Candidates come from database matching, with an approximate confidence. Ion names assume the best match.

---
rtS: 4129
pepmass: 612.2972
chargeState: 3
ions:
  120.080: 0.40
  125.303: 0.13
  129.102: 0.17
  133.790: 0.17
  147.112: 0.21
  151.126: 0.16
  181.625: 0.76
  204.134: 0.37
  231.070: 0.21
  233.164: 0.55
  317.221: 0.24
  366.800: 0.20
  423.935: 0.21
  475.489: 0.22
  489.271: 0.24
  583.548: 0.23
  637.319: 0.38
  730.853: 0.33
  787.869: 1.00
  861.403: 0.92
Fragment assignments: 120.080: Imm-F, 129.102: y1-H2O, 147.112: y1, 204.134: y2, 233.164: a2, 317.221: y3, 489.271: y5, 637.319: y12(2+), 787.869: y15(2+), 861.403: y16(2+)
Peptide call: IFDADDRGEVIDGDLGK
Confidence in the match: good
Modifications: none
Backbone bonds with an ion: 7 of 16
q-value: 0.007

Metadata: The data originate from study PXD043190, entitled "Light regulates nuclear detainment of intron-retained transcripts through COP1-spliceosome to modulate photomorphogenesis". The sample was obtained from Arabidopsis thaliana. The study asks how light and the E3 ligase COP1 control intron retention and nuclear detainment of intron-retained transcripts through the spliceosome during Arabidopsis seedling photomorphogenesis. For this proteomics part, tagged dominant cop1-6 suppressor proteins (DCS1–DCS6) were immunoprecipitated from overexpression lines, and co-purified proteins were identified to define the DCS interactomes and their links to the spliceosome. Experimental condition: genotype: DCS2 overexpression (YFP tag); treatment: immunoprecipitation bait DCS2 (YFP tag). Digestion protease: trypsin. The spectra come from Orbitrap Fusion, and fragmentation was by HCD.